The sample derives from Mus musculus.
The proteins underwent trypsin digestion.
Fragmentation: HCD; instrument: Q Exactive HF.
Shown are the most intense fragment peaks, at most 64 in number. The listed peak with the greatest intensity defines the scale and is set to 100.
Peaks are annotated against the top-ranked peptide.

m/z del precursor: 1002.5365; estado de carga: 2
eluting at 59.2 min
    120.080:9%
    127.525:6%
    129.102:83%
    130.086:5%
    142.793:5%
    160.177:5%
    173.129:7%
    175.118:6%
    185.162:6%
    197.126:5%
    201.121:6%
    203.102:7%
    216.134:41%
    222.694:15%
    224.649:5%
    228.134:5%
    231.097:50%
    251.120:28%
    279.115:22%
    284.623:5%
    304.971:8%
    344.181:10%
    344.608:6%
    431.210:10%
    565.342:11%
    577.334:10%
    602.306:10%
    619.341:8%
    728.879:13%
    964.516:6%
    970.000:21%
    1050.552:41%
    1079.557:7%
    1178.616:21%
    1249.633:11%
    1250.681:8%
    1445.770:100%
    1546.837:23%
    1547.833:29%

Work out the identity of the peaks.
- 1445.770: y_13
- 231.097: b_2
- 216.134: internal SK
- 1050.552: y_9
- 1178.616: y_10
- 565.342: y_5
- 1249.633: y_11
- 344.181: b_3
- 431.210: b_4
- 203.102: a_2
- 173.129: internal LS-28
- 175.118: y_1
- 201.121: internal LS
- 197.126: internal PV

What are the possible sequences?
TELSKPVAQPWMAPPVPR
How sure: 99%
Runners-up: none in contention